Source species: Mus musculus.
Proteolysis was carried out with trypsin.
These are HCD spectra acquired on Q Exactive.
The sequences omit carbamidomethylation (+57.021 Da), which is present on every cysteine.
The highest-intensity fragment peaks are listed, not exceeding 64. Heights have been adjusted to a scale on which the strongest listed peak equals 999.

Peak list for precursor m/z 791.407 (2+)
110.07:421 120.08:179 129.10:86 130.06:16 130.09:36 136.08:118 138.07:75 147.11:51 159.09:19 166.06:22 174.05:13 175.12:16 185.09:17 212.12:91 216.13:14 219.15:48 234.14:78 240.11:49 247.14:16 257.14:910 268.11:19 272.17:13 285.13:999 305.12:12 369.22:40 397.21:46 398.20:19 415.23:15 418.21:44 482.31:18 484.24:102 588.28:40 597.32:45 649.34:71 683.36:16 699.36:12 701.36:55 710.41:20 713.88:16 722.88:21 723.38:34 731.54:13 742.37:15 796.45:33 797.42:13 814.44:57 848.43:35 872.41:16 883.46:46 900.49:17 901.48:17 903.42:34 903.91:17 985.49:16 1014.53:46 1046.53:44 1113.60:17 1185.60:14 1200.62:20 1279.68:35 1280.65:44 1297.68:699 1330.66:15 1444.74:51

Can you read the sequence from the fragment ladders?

With a charge of 2+, the precursor at m/z 791.407 amounts to 1580.799 Da as a neutral molecule.

y series, reading in from the C-terminus, initial value water plus a proton (19.018):
y1 147.11: +128.09 = K
y2 234.14: +87.03 = S
y3 397.21: +163.07 = Y
y4 484.24: +87.03 = S
y5 597.32: +113.08 = L/I
y6 710.41: +113.09 = L/I
y7 900.49: +190.08 = W(+3.99)
y8 1014.53: +114.04 = N
y9 1113.60: +99.07 = V
y10 1200.62: +87.02 = S
y11 1297.68: +97.06 = P
y12 1444.74: +147.06 = F
From the final y ion to the whole peptide (MH+): 137.07 = H

The b ions, taken from the N-terminus, build up from a proton (1.007):
b2 285.13: +284.12 = possibly F + H (order not shown)
b 872.41: +587.28 = an unread stretch
b 985.49: +113.08 = L/I
b 1185.60: +200.11 = possibly L/I + S, or T + V (order not shown)
Taking water and the last b ion from MH+ leaves 378.20 = an unread stretch

Spectrum assigned to HFPSVNW(kyn)LISYSK (calc. 1580.799 Da). The ladders do not distinguish L from I.

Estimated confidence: good, 90%
Annotation:
110.07  imm(H)
120.08  imm(F)
129.10  y1-H2O
130.09  y1-NH3
136.08  imm(Y)
147.11  y1
159.09  imm(W)
185.09  int PS
216.13  y2-H2O
234.14  y2
257.14  a2
285.13  b2
305.12  int NW(kyn)
397.21  y3
398.20  int PSVN
418.21  int NW(kyn)L
484.24  y4
588.28  int PSVNW(kyn)
597.32  y5
649.34  y11++
701.36  int PSVNW(kyn)L
710.41  y6
713.88  y12-H2O++
722.88  y12++
723.38  y12++ isotope
872.41  b7
883.46  y7-NH3
900.49  y7
985.49  b8
1014.53  y8
1113.60  y9
1185.60  b10
1200.62  y10
1279.68  y11-H2O
1280.65  y11-NH3
1297.68  y11
1330.66  b11-H2O
1444.74  y12